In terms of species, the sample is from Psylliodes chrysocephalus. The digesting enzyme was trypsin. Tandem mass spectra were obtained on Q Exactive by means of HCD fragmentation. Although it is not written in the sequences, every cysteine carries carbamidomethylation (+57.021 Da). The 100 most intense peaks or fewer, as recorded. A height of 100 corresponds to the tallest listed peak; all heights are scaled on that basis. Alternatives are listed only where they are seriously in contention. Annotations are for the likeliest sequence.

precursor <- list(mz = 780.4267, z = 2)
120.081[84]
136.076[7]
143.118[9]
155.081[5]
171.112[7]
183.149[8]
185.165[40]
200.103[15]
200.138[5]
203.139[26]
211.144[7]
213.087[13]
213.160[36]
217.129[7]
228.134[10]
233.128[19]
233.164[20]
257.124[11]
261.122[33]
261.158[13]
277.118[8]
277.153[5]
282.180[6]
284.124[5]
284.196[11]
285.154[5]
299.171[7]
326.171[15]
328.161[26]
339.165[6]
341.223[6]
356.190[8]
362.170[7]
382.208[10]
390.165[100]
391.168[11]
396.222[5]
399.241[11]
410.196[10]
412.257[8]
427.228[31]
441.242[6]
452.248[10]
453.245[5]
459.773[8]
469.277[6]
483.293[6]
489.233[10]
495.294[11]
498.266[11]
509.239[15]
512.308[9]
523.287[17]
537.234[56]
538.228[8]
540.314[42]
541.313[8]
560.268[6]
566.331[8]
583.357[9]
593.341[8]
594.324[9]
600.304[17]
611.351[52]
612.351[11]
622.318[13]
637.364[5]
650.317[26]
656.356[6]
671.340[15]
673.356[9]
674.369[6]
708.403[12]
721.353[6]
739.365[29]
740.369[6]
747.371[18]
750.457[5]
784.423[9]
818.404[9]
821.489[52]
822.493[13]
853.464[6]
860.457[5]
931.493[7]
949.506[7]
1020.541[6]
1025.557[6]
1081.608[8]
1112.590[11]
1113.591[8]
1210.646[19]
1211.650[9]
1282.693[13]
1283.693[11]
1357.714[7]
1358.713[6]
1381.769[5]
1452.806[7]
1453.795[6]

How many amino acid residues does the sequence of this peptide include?
A total of 15 residues.

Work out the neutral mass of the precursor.
1558.839 Da; that is (m/z − 1.00728) times 2.

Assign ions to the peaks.
203.139  y2 +IA
739.365  y6
949.506  y8 +PI
1020.541  y9 +A
200.103  b3 +AGA
328.161  b4 +Q
427.228  b5 +V
540.314  b6 +L
611.351  b7 +A
708.403  b8 +P
821.489  b9 +I
1081.608  b11 +PY
1210.646  b12 +E
1357.714  b13 +F
721.353  y6-H2O
931.493  y8-H2O
523.287  b6-NH3
593.341  b7-H2O
594.324  b7-NH3
583.357  a7
257.124  internal-GAQ
282.180  internal-LAP
284.196  internal-VLA
299.171  internal-AQV
356.190  internal-GAQV
390.165  internal-PYE
412.257  internal-AQVL
537.234  internal-PYEF
600.304  internal-PIPYE
650.317  internal-PYEFI
747.371  internal-PIPYEF
120.081  immonium F
136.076  immonium Y
391.168  internal-PYE M+1
541.313  b6 M+1
612.351  b7 M+1
740.369  y6 M+1
822.493  b9 M+1
1211.650  b12 M+1
1358.713  b13 M+1

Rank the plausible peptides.
AGAQVLAPIPYEFIA
Certainty: 0.99

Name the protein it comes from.
Large ribosomal subunit protein eL21 (PSYICH_LOCUS839, A0A9P0G1U1), residues 145 to 159.

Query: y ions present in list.
y2, y6, y8 and y9.

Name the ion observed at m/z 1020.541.
mz=1020.541; ion=y9; description=the last 9 residues (APIPYEFIA), charge 1+

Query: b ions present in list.
b3, b4, b5, b6, b7, b8, b9, b11, b12 and b13.